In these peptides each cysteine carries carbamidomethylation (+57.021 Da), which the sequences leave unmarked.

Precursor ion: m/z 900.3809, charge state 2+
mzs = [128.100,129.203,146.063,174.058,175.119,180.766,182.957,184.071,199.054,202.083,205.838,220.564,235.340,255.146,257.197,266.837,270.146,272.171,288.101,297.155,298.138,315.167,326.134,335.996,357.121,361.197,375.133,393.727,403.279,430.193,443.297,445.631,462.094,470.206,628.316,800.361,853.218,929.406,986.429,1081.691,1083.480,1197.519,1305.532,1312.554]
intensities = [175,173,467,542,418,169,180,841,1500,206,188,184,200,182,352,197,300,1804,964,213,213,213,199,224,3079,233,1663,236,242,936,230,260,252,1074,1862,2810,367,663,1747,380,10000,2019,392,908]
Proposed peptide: (ac)-MNSLDNPGEGDQNNPR [99%]
Modifications: acetylation on the N-terminus
Formula: C70H110N24O30S
Share of listed intensity explained: 83%
Bond coverage: 12 of 15
Organism: Schistosoma mansoni
Order not fixed by the main ion series: G10-D11, Q12-N14
Matched peaks: a1 (146.06), b1 (174.06), y1 (175.12), internal NS-H2O (184.07), internal NS (202.08), y2-NH3 (255.15), y2 (272.17), b2 (288.10), internal NSL-H2O (297.16), internal NSL (315.17), b3-H2O (357.12), b3 (375.13), internal NSLD (430.19), b4-H2O (470.21), y5 (628.32), y7 (800.36), y8 (929.41), y9 (986.43), y10 (1083.48), y11 (1197.52), y12 (1312.55)

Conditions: Organism(s): Schistosoma mansoni. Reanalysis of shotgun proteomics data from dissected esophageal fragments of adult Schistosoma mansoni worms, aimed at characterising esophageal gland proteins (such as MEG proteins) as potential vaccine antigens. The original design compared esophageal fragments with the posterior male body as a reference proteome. Recorded for this sample: material: esophageal fragment of adult worm; time: adult, 45 days after mouse infection. Digestion protease: trypsin. Instrument | Q Exactive HF.